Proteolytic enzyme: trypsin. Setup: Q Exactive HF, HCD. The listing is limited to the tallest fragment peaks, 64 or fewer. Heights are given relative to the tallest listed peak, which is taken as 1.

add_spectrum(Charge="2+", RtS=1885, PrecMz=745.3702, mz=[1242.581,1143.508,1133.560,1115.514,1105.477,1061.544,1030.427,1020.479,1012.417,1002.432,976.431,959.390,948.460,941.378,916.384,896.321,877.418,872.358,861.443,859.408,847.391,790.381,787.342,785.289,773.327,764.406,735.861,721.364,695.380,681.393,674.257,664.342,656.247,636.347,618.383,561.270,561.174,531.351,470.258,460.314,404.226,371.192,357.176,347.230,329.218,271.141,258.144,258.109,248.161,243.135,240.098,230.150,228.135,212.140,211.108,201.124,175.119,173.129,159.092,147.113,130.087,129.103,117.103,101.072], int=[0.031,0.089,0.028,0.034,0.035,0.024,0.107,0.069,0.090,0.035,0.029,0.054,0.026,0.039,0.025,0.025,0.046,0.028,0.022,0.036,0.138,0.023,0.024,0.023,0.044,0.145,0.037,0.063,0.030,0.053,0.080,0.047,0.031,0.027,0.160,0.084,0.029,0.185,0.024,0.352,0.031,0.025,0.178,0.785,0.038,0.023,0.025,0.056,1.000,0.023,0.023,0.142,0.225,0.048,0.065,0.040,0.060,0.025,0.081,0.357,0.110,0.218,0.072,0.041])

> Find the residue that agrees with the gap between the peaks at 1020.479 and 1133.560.
Subtraction gives 113.081, which matches the residue mass of leucine or isoleucine (L/I) (113.084).

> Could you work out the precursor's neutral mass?
1488.726 Da, obtained as 2 × (m/z − 1.00728).

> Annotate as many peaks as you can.
y1: 147.11
y2: 248.16
y3: 347.23
y4: 460.31
y5: 531.35
y6: 618.38
y10: 1020.48
y11: 1133.56
b2: 228.14
b3: 357.18
b4: 470.26
b6: 664.34
b7: 721.36
b8: 872.36
b9: 959.39
b10: 1030.43
b11: 1143.51
b12: 1242.58
y1-18: 129.10
y1-17: 130.09
y2-18: 230.15
y3-18: 329.22
b2-17: 211.11
b9-18: 941.38
b10-18: 1012.42
a6: 636.35
a10: 1002.43
a11: 1115.51
internal VT-28: 173.13
internal VT: 201.12
internal QE-18: 240.10
internal EL: 243.14
internal QE: 258.11
internal QEL: 371.19
imm(Q): 101.07

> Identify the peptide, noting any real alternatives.
VQELGHGC(+47.98)SALVTK
Estimated confidence: 90%

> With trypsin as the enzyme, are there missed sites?
No missed cleavages.

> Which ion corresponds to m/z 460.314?
mz=460.314; ion=y4; description=the last 4 residues (LVTK), charge 1+